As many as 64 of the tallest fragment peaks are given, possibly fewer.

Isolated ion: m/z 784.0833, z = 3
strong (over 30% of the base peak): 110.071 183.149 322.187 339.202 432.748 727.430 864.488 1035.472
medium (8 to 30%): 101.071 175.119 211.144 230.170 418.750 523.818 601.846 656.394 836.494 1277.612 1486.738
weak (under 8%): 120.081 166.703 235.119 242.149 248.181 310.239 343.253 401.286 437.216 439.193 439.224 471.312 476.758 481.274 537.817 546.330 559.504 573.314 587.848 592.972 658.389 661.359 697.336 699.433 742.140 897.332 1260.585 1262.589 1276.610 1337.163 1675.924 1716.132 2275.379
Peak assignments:
175.119 y1 +R
322.187 y2 +F
437.216 y3 +D
1035.472 y9
1276.610 y11 +QL
1486.738 y13 +PI
343.253 b1 +[TMT6plex]-L
471.312 b2 +Q
656.394 b4 +AN
727.430 b5 +A
864.488 b6 +H
432.748 b6++
481.274 b7++ +P
537.817 b8++ +I
601.846 b9++ +Q
658.389 b10++ +L
699.433 a5
836.494 a6
183.149 PI-CO internal
211.144 PI internal
235.119 HP internal
242.149 IQ internal
339.202 PIQ internal
101.071 Imm-Q
110.071 Imm-H
120.081 Imm-F
230.170 cleaved tag
Putative peptide: [TMT6plex]-LQANAHPIQLPIGSEDDFR - near certain
Modified residues: a TMT 6/10/11-plex tag on the N-terminus
Calculated monoisotopic mass: 2349.2280 Da
Intensity explained: 82%
Cleavages seen: 12 of 18
Measured neutral mass: 2349.228 Da

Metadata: Peptides were produced with trypsin as the protease. Acquisition details: instrument Q Exactive, fragmentation HCD.